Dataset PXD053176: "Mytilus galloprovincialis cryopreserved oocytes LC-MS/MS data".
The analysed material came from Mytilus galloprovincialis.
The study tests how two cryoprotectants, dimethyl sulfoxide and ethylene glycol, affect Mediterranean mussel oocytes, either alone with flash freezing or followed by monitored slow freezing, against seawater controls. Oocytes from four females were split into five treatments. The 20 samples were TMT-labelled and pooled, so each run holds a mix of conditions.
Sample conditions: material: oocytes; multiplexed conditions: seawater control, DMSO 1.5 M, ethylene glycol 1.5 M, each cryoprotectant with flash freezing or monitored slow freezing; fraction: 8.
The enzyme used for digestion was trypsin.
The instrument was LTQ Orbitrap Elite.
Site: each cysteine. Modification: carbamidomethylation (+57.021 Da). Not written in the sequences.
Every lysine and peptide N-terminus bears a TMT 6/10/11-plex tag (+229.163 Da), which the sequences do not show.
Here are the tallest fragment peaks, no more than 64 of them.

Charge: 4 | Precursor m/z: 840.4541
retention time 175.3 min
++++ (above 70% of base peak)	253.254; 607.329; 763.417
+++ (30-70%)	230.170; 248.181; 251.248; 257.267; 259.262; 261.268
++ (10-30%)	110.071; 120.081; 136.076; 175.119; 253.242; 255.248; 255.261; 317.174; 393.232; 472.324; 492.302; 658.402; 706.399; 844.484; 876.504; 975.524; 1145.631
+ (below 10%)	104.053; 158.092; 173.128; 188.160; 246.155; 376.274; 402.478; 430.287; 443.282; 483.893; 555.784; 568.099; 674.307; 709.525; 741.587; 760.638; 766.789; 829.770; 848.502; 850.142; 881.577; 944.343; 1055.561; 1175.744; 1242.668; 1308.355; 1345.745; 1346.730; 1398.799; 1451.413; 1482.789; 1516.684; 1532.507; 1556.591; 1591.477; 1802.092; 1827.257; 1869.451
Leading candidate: YVDVGIPCNNKGTHSIGLMWWLLAR
Assignment confidence: confident, 99%
Elemental formula: C148[13C]8H242N38[15N]2O38S2
Calculated mass: 3357.7884 Da
Mass error: -0.3 ppm
Bond coverage: 14 of 24
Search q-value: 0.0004
From protein: Small ribosomal subunit protein uS2 (MGAL_10B014739, A0A8B6EKC0)
Species: Mytilus galloprovincialis
Neutral mass: 3357.787 Da
Residues the ladder does not order: P7-H14, S15-I16, G17-L18
What each peak is: 175.119 = y(1), 246.155 = y(2), 472.324 = y(4), 658.402 = y(5), 844.484 = y(6), 975.524 = y(7), 1145.631 = y(9), 1345.745 = y(11), 393.232 = b(1), 492.302 = b(2), 607.329 = b(3), 706.399 = b(4), 763.417 = b(5), 876.504 = b(6), 158.092 = y(1)-NH3, 848.502 = a(6), 104.053 = imm. M, 110.071 = imm. H, 136.076 = imm. Y, 230.170 = intact tag